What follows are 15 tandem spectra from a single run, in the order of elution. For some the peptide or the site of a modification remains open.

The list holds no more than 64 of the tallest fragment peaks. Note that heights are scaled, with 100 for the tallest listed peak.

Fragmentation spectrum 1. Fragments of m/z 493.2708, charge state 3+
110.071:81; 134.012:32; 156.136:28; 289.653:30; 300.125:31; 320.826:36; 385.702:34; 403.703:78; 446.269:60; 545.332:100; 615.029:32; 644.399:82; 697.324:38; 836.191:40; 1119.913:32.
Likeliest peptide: ARPPM[+15.9949]QHVVITGR
Conf.: very likely
Precursor mass error: -5.3 ppm
Intensity explained: 44%
Backbone bonds with an ion: 3 of 12
Measured neutral mass: 1476.791 Da
Annotation:
H immonium 110.071
y4 446.269
y5 545.332
y6 644.399

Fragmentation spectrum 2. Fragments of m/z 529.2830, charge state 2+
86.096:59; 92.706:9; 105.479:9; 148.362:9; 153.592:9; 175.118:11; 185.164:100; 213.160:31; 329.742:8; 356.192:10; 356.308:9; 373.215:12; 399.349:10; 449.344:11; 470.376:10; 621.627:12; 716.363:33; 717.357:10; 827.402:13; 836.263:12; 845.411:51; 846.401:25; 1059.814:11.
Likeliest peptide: LVEGTNAPTR
Conf.: very likely
Precursor mass error: -4.7 ppm
Intensity explained: 68%
Backbone bonds with an ion: 4 of 9
Measured neutral mass: 1056.551 Da
Annotation:
L/I immonium 86.096
y1 175.118
a2 185.164
b2 213.160
y3-NH3 356.192
y3 373.215
y7 716.363
y8-H2O 827.402
y8 845.411

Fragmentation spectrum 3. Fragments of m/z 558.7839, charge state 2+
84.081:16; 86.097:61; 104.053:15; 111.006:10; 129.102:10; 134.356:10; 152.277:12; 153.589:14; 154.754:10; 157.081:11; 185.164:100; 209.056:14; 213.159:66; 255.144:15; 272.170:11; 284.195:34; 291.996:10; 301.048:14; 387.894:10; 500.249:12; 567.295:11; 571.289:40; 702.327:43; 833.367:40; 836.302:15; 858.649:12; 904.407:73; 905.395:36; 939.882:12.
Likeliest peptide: VLAMMANNPR
Conf.: near certain
Precursor mass error: -4.2 ppm
Intensity explained: 69%
Backbone bonds with an ion: 6 of 9
Measured neutral mass: 1115.553 Da
Annotation:
L/I immonium 86.097
M immonium 104.053
a2 185.164
b2 213.159
y2-NH3 255.144
y2 272.170
b3 284.195
y4 500.249
y5 571.289
y6 702.327
y7 833.367
y8 904.407

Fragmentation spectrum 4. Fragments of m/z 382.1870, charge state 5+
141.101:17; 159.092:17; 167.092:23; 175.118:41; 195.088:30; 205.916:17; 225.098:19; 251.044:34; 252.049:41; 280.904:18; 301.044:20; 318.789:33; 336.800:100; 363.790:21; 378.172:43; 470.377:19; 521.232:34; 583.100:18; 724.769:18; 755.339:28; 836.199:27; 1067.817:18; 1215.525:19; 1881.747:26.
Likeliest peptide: LLGHGSLSHSYPHC[+57.0215]WR
Conf.: toss-up
Measured neutral mass: 1905.899 Da
Annotation:
W immonium 159.092
y1 175.118
y5^2 378.172
y3 521.232
y5 755.339

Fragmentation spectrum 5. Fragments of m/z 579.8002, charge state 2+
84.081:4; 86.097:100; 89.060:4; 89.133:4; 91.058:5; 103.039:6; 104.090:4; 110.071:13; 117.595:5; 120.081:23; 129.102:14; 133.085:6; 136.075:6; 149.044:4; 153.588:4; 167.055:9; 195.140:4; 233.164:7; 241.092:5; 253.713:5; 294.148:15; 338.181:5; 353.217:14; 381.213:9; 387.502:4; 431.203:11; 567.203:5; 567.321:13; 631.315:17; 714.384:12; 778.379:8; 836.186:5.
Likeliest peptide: [-17.0265]-QGVLFSLHM[+15.9949]K
Conf.: very likely
Precursor mass error: -3.9 ppm
Intensity explained: 74%
Backbone bonds with an ion: 4 of 9
Measured neutral mass: 1157.586 Da
Annotation:
K-NH3 immonium 84.081
L/I immonium 86.097
H immonium 110.071
F immonium 120.081
y1-H2O 129.102
y2 294.148
internal SLH 338.181
a4 353.217
b4 381.213
y3 431.203
y5-CH4SO 567.321
y5 631.315
y6-CH4SO 714.384
y6 778.379

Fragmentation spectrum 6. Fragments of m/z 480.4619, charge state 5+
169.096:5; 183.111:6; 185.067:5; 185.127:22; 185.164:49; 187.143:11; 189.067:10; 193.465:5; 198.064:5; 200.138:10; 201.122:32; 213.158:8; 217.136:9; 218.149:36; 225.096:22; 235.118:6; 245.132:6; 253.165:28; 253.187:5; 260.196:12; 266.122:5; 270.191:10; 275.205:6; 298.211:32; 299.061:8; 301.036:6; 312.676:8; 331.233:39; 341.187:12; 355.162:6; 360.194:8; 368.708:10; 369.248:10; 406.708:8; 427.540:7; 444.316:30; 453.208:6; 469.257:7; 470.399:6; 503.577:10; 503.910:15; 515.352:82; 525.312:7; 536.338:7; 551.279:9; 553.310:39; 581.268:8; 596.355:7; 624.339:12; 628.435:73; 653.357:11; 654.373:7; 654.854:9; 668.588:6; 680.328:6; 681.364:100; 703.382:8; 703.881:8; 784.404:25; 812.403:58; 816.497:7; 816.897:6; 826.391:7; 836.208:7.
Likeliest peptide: LVDLSHQVTPHQIHDAAYLLK
Conf.: very likely
Precursor mass error: -3.1 ppm
Intensity explained: 12%
Backbone bonds with an ion: 7 of 20
Measured neutral mass: 2397.273 Da
Annotation:
a2 185.164
y3^2 187.143
b2 213.158
y2 260.196
y12^3 469.257
y4 536.338
y16^3 624.339
y11^2 654.854
y12^2 703.382
y12^2 isotope 703.881
Likely interfering peptide: IRPGEAGMLAILAK, charge 3, m/z 480.62; its peaks: y2 218.149, b2 270.191, y3 331.233, y4 444.316, y5 515.352, b5 553.310, y6 628.435, b7 681.364, b8 812.403, y8 816.497

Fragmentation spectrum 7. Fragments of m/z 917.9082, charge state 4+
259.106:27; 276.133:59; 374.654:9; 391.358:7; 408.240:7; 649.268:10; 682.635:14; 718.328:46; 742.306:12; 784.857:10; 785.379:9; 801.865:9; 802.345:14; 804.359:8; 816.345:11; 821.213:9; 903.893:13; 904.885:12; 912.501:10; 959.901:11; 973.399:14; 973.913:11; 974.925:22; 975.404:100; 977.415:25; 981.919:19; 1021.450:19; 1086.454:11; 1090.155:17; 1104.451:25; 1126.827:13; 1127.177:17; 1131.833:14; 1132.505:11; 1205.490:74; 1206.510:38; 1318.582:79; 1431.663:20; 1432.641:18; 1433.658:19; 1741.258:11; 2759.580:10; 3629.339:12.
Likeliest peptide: FQQGFFSVSRPC[+57.0215]GQC[+57.0215]EGAGHIITEPC[+57.0215]PTC[+57.0215]QGR
Conf.: very likely
Precursor mass error: -3.8 ppm
Intensity explained: 49%
Backbone bonds with an ion: 7 of 31
Measured neutral mass: 3667.604 Da
Annotation:
b2-NH3 259.106
b2 276.133
y6 718.328
y8 975.404
y9 1104.451
y30^3 1131.833
y10 1205.490
y11 1318.582
y12 1431.663

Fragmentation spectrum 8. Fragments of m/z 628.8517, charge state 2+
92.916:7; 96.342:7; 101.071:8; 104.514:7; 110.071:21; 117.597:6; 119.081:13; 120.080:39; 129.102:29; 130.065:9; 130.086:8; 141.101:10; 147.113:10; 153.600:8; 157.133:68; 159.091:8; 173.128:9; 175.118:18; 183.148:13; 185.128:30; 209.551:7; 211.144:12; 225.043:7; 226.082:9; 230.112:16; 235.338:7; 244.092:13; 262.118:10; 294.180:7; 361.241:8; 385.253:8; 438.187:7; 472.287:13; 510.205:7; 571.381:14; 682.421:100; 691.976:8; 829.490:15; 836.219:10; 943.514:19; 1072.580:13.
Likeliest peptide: AIENFPISPLR
Conf.: near certain
Precursor mass error: -2.9 ppm
Intensity explained: 57%
Backbone bonds with an ion: 6 of 10
Measured neutral mass: 1255.689 Da
Annotation:
F immonium 120.080
a2 157.133
y1 175.118
internal PI-CO 183.148
b2 185.128
internal PI 211.144
internal EN-H2O 226.082
internal EN 244.092
internal NF 262.118
y3 385.253
y4 472.287
y6 682.421
y7 829.490
y9 1072.580

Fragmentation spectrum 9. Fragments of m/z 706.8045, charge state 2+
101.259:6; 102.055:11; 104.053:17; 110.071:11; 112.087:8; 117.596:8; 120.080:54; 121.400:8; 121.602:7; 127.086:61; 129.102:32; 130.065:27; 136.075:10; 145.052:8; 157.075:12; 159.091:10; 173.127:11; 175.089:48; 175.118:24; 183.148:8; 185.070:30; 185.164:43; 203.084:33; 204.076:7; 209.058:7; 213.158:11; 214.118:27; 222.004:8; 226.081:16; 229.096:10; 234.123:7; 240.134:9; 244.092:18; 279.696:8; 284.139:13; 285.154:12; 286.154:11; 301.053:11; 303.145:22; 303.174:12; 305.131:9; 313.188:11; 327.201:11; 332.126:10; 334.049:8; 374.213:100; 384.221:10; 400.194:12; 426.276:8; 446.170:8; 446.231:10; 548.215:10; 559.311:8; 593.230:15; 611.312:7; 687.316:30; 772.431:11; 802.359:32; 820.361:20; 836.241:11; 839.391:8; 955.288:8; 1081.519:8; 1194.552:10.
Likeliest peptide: AMENFPM[+15.9949]W[+15.9949]AGAR
Conf.: likely
Next best: AMENFP[+15.9949]M[+15.9949]WAGAR, long shot
Positional isomers that this scan does not fully resolve.
Measured neutral mass: 1411.594 Da
Annotation for the first candidate:
E immonium 102.055
M immonium 104.053
R-NH3 immonium 112.087
F immonium 120.080
W immonium 159.091
a2 175.089
y1 175.118
b2-H2O 185.070
b2 203.084
y3-NH3 286.154
y3 303.174
b3 332.126
y4 374.213
b4 446.170
b5 593.230
y7 820.361

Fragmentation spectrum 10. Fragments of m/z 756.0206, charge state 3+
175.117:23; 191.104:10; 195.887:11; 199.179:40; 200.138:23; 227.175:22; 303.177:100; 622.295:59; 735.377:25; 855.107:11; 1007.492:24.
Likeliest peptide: LLMDSHDFQATGGGTIGFDQR
Conf.: very likely
Precursor mass error: -3.7 ppm
Intensity explained: 84%
Backbone bonds with an ion: 6 of 20
Measured neutral mass: 2265.040 Da
Annotation:
y1 175.117
a2 199.179
b2 227.175
y2 303.177
y5 622.295
y6 735.377
y10 1007.492

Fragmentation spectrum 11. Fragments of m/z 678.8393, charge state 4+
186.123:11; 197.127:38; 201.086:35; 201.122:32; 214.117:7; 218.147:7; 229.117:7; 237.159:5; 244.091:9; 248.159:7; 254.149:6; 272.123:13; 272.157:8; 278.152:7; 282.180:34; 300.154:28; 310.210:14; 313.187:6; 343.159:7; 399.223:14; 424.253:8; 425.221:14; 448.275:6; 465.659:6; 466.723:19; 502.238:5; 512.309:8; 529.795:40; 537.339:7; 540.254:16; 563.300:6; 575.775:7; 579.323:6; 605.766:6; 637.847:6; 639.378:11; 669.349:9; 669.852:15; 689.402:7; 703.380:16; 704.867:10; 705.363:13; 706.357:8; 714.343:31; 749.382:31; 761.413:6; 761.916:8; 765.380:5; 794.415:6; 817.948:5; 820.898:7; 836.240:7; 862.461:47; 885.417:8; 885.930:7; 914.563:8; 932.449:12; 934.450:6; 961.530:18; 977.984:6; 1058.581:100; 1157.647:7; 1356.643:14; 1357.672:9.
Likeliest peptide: AEASSISLALENVAPPRPMTHDFMK
Conf.: very likely
Precursor mass error: -4.8 ppm
Intensity explained: 16%
Backbone bonds with an ion: 9 of 24
Measured neutral mass: 2711.328 Da
Annotation:
b2 201.086
b3 272.123
y2 278.152
y3 425.221
y4 540.254
y12^2 714.343
y14^2 820.898
y15^2 885.417
y11 1356.643

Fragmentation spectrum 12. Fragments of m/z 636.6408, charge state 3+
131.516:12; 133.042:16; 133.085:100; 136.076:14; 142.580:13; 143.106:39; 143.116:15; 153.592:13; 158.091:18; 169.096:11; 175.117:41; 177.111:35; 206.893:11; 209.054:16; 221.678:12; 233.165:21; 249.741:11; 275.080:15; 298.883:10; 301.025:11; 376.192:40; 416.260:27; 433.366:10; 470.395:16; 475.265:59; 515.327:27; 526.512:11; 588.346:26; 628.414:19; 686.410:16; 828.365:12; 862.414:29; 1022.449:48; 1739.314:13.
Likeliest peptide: MGVALDSIVC[+57.0215]GGC[+57.0215]IVSGGR
Conf.: very likely
Precursor mass error: -3.0 ppm
Intensity explained: 37%
Backbone bonds with an ion: 6 of 18
Measured neutral mass: 1906.901 Da
Annotation:
C(cam) immonium 133.042
y1-NH3 158.091
y1 175.117
internal C[+57.0215]GG 275.080
y4 376.192
y5 475.265
y6 588.346
y9 862.414
y10 1022.449

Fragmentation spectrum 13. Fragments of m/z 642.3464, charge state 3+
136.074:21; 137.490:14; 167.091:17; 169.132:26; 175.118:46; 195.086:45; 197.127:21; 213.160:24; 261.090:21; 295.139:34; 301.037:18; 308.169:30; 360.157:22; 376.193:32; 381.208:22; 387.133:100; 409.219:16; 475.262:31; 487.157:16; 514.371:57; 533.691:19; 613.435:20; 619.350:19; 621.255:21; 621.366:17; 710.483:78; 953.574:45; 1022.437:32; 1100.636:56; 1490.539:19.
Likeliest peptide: EGAM[+15.9949]LLGHFGGEPVLLIR
Conf.: very likely
Precursor mass error: -3.5 ppm
Intensity explained: 62%
Backbone bonds with an ion: 7 of 17
Measured neutral mass: 1924.017 Da
Annotation:
internal GH-CO 167.091
internal PV-CO 169.132
y1 175.118
internal GH 195.086
internal PV 197.127
internal VL 213.160
internal LGH 308.169
b4-H2O 387.133
y4 514.371
y5 613.435
y11^2 619.350
y6 710.483
y9 953.574
y10 1100.636

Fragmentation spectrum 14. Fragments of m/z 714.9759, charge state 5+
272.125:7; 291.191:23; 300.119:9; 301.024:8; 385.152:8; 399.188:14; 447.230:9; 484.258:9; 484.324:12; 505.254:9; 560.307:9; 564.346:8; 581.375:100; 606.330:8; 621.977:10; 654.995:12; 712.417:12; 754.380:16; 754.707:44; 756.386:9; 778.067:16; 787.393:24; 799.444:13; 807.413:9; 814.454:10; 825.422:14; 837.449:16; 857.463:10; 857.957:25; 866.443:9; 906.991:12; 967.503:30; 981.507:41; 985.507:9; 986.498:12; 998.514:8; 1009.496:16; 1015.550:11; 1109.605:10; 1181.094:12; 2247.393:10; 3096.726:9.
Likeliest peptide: RPPMAMVNSDKGITNLHVPSDVIIDASMPPVIR
Conf.: very likely
Precursor mass error: -2.5 ppm
Intensity explained: 48%
Backbone bonds with an ion: 8 of 32
Measured neutral mass: 3569.843 Da
Annotation:
y5^2 291.191
internal PSD 300.119
internal VPSD 399.188
y9-H2O^2 484.258
y4 484.324
y5-NH3 564.346
y5 581.375
y6 712.417
b21^3 754.380
b22^3 787.393
y7 799.444
y9-H2O 967.503
b18^2 981.507
y9 985.507

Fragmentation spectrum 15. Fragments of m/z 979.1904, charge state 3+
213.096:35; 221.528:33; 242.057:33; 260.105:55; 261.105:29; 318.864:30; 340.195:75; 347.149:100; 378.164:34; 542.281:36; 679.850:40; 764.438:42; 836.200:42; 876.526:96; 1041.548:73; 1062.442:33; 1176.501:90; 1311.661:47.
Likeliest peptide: INQALKDTVGIGIAETGNVSDIAIVHMR
Conf.: toss-up
Measured neutral mass: 2934.549 Da
Annotation:
y4 542.281
y9 1041.548
y12 1311.661

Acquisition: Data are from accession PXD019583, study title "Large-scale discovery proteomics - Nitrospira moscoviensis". Source organism: Nitrospira moscoviensis. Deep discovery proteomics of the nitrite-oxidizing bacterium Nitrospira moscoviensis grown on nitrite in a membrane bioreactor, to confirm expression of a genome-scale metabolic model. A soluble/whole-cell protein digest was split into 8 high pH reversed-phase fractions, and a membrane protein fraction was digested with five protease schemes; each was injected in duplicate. Sample conditions: run type: fraction series; strain: M-1; genome: NZ_CP011801.1; material: cells; medium: NOB mineral salts medium with nitrite; setting: membrane bioreactor, steady state; extract: soluble protein fraction, high pH reversed-phase fractionated; fraction: high pH fraction 7. Protein digestion was performed with trypsin. The mass spectrometer was Q Exactive.